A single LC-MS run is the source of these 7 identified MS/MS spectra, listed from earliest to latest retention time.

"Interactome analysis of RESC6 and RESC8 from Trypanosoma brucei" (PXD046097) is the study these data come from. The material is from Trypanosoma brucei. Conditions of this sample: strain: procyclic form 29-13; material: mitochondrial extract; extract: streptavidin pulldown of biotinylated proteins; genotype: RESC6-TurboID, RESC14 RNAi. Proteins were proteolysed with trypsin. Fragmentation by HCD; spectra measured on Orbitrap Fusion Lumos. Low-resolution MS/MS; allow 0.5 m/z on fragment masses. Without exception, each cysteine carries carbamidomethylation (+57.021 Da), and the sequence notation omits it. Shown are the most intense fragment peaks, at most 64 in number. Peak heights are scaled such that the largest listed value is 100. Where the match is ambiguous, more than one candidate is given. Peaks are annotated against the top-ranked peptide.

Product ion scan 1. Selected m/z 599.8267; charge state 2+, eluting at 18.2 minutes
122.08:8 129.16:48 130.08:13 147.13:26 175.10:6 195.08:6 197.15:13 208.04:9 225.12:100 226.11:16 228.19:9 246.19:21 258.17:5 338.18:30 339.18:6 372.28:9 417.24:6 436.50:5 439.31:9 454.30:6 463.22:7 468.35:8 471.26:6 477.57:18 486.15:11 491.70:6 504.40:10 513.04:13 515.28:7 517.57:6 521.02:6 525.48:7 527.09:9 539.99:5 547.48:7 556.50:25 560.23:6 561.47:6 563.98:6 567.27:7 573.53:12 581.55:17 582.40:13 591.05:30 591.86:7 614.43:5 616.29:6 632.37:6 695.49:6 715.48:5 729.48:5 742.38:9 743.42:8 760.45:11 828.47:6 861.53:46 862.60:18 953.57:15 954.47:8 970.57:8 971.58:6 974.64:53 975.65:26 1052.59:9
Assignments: y1 +K at 147.13 | y2 +V at 246.19 | y4 +EE at 504.40 | y5 +Q at 632.37 | y6 +K at 760.45 | y7 +T at 861.53 | y8 +L at 974.64 | y9(2+) +H at 556.50 | b2 +SH at 225.12 | b3 +L at 338.18 | b4 +T at 439.31 | b5 +K at 567.27 | b6 +Q at 695.49 | b8 +EE at 953.57 | b9 +V at 1052.59 | y1-18 at 129.16 | y2-18 at 228.19 | y5-18 at 614.43 | y6-18 at 742.38 | a2 at 197.15 | precursor-18(2+) at 591.05 | y7+i at 862.60 | b8+i at 954.47 | y8+i at 975.65
Proposed sequence: SHLTKQEEVK
Confidence: 99%
Theoretical neutral mass: 1197.6354 Da; Source protein: 73 kDa paraflagellar rod protein (PFRC, Q26789); Taxon: Trypanosoma brucei

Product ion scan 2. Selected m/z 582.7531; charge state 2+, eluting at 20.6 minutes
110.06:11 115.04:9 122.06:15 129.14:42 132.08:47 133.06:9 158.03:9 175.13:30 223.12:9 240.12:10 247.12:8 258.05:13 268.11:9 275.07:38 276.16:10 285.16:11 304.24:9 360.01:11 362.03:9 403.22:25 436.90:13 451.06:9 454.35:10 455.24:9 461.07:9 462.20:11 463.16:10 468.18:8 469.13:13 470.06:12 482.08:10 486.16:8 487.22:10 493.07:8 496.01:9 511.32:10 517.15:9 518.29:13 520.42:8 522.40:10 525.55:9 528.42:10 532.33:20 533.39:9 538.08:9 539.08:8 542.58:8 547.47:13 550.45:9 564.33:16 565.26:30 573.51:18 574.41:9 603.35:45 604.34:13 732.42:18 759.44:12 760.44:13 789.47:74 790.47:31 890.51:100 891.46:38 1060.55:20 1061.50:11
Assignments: y1 +R at 175.13 | y2 +E at 304.24 | y3 +V at 403.22 | y4 +E at 532.33 | y5 +A at 603.35 | y6 +E at 732.42 | y7 +G at 789.47 | y8 +T at 890.51 | b2 +NC at 275.07 | b2-17 at 258.05 | a2 at 247.12 | y4+i at 533.39 | y5+i at 604.34 | y7+i at 790.47 | y8+i at 891.46
Proposed sequence: NCTGEAEVER
Confidence: 99%
Theoretical neutral mass: 1163.4877 Da; Source protein: Uncharacterized protein (Tb04.2L9.800, Q581S8); Taxon: Trypanosoma brucei

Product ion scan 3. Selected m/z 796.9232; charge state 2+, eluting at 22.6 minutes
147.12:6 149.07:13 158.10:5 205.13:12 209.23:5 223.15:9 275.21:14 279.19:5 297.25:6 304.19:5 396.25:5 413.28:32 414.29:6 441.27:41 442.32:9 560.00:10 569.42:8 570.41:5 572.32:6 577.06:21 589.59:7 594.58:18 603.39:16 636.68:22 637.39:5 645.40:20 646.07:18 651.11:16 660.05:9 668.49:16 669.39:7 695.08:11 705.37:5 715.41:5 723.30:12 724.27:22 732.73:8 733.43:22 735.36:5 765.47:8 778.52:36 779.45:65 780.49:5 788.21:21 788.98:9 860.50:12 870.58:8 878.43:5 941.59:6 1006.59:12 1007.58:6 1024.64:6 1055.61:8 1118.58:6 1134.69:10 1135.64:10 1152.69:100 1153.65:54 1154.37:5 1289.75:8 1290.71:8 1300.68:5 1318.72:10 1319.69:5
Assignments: y1 +K at 147.12 | y2 +K at 275.21 | y5 +NSL at 589.59 | y7 +GS at 733.43 | y8 +H at 870.58 | y9 +A at 941.59 | y10 +N at 1055.61 | y11 +P at 1152.69 | y11(2+) at 577.06 | y12 +H at 1289.75 | y12(2+) at 645.40 | y13(2+) +V at 695.08 | b2 +GF at 205.13 | b3 +V at 304.19 | b4 +H at 441.27 | b7 +PNA at 723.30 | b8 +H at 860.50 | b11 +GSN at 1118.58 | b11(2+) at 560.00 | b12(2+) +S at 603.39 | b13 +L at 1318.72 | b13(2+) at 660.05 | y5-17 at 572.32 | y7-18 at 715.41 | y11-18 at 1134.69 | y11-17 at 1135.64 | b7-18 at 705.37 | b13-18 at 1300.68 | a4 at 413.28 | a13 at 1290.71 | precursor-18(2+) at 788.21 | b4+i at 442.32 | y11+i at 1153.65 | b13+i at 1319.69
Proposed sequence: GFVHPNAHGSNSLKK
Confidence: 99%
Theoretical neutral mass: 1591.8219 Da; Source protein: DUF2779 domain-containing protein (Tb11.02.4660, Q384Y7); Taxon: Trypanosoma brucei

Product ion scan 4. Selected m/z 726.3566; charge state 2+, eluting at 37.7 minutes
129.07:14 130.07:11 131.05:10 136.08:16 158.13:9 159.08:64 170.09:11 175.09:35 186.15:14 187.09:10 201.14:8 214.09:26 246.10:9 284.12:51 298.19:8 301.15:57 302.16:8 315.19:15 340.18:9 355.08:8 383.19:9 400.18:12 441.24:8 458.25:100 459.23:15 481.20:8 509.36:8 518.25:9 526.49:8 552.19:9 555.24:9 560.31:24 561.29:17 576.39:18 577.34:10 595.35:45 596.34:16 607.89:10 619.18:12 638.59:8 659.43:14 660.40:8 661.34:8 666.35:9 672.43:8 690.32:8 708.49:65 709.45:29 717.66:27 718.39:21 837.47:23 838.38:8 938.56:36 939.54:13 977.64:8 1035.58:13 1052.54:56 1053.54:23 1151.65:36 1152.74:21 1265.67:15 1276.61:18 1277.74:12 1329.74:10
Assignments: y1 +R at 175.09 | y4 +PAD at 458.25 | y5 +H at 595.35 | y6 +L at 708.49 | y7 +E at 837.47 | y8 +T at 938.56 | y9 +N at 1052.54 | y10 +V at 1151.65 | y10(2+) at 576.39 | y11 +N at 1265.67 | b2 +WN at 301.15 | b3 +V at 400.18 | y1-17 at 158.13 | y4-17 at 441.24 | y6-18 at 690.32 | b2-17 at 284.12 | b3-17 at 383.19 | b8-17 at 977.64 | precursor-18(2+) at 717.66 | y4+i at 459.23 | y5+i at 596.34 | y6+i at 709.45 | y7+i at 838.38 | y8+i at 939.54 | y9+i at 1053.54 | y10+i at 1152.74
Proposed sequence: WNVNTELHPADR
Confidence: 99%
Theoretical neutral mass: 1450.6953 Da; Source protein: Cytochrome C oxidase subunit IV (PMID:12467979) (trCOIV, Q4GYG7); Taxon: Trypanosoma brucei

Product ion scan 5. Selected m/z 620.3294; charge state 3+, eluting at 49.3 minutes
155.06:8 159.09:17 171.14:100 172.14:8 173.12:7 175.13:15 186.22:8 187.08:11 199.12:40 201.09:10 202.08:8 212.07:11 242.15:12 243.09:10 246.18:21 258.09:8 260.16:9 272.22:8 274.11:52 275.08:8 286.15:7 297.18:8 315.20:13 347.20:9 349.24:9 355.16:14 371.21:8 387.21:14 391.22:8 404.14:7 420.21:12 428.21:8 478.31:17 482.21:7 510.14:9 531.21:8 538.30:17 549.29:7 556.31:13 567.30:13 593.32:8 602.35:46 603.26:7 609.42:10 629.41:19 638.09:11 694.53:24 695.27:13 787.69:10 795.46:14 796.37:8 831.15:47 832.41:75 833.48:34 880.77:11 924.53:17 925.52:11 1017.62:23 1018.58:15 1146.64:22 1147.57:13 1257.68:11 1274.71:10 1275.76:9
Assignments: y2 +LK at 260.16 | y3 +S at 347.20 | y4 +M at 478.31 | y5 +D at 593.32 | y5(2+) at 297.18 | y8 +PAA at 832.41 | y10 +GK at 1017.62 | y11 +E at 1146.64 | y12 +Q at 1274.71 | y12(2+) at 638.09 | y13(2+) +L at 694.53 | y14(2+) +W at 787.69 | y15(2+) +S at 831.15 | y16(2+) +V at 880.77 | b2 +VV at 199.12 | b3 +S at 286.15 | y2-18 at 242.15 | y12-17 at 1257.68 | b5-18 at 567.30 | a2 at 171.14 | a3 at 258.09 | imm. W at 159.09 | y8+i at 833.48 | y10+i at 1018.58 | y11+i at 1147.57 | y12+i at 1275.76
Proposed sequence: VVSWLQEGKPAADMSLK
Confidence: 99%
Theoretical neutral mass: 1857.9659 Da; Source protein: GTP binding protein, putative (28H13.470, Q586V0); Taxon: Trypanosoma brucei

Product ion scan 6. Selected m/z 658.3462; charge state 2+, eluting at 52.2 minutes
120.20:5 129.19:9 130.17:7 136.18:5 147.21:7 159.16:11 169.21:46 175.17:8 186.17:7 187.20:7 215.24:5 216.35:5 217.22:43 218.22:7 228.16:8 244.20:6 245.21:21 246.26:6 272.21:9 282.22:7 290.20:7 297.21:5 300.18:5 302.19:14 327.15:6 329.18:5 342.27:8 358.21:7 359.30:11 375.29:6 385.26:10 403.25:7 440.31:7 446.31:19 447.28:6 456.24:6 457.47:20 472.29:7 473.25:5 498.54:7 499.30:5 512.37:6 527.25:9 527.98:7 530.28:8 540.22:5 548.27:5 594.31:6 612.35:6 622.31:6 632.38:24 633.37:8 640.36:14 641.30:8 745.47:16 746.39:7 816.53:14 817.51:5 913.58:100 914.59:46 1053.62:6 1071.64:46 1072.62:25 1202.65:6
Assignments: y1 +R at 175.17 | y3 +PS at 359.30 | y4 +S at 446.31 | y5 +W at 632.38 | y6 +L at 745.47 | y7 +A at 816.53 | y8 +P at 913.58 | y8(2+) at 457.47 | y10 +GT at 1071.64 | y11 +M at 1202.65 | b2 +LM at 245.21 | b3 +G at 302.19 | b4 +T at 403.25 | y2-18 at 244.20 | y3-17 at 342.27 | y10-18 at 1053.62 | y10-18(2+) at 527.25 | b4-18 at 385.26 | a2 at 217.22 | a4 at 375.29 | a5 at 472.29 | imm. W at 159.16 | y4+i at 447.28 | y5+i at 633.37 | y6+i at 746.39 | y7+i at 817.51 | y8+i at 914.59 | y10+i at 1072.62
Proposed sequence: LMGTPALWSPSR
Confidence: 99%
Theoretical neutral mass: 1314.6754 Da; Source protein: Uncharacterized protein (Tb10.26.0630, Q389K6); Taxon: Trypanosoma brucei

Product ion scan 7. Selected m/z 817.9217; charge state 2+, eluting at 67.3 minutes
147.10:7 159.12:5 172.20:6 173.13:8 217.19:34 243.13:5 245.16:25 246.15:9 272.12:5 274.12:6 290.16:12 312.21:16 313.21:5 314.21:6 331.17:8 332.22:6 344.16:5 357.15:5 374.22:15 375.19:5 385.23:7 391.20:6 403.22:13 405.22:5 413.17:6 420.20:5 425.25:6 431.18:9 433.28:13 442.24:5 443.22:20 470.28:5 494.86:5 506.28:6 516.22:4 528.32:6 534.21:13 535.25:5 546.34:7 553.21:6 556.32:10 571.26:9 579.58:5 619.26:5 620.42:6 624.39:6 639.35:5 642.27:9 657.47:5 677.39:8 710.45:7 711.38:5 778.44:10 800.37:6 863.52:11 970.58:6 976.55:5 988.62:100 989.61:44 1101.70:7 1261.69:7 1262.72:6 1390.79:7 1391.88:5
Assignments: y1 +K at 147.10 | y4 +AGG at 332.22 | y5 +T at 433.28 | y6 +L at 546.34 | y7 +M at 677.39 | y8 +T at 778.44 | y10 +PL at 988.62 | y10(2+) at 494.86 | y11 +I at 1101.70 | y12 +C at 1261.69 | y13 +E at 1390.79 | b2 +ML at 245.16 | b3 +E at 374.22 | b4 +C at 534.21 | y3-18 at 243.13 | y4-18 at 314.21 | y6-18 at 528.32 | y10-18 at 970.58 | b3-17 at 357.15 | b4-18 at 516.22 | a2 at 217.19 | a4 at 506.28 | a5 at 619.26 | b3+i at 375.19 | b4+i at 535.25 | y10+i at 989.61 | y12+i at 1262.72 | y13+i at 1391.88
Proposed sequence: MLECIPLTMLTAGGK
Confidence: 99%
Theoretical neutral mass: 1633.8242 Da; Source protein: Uncharacterized protein (Tb08.10K10.250, Q57YT8); Taxon: Trypanosoma brucei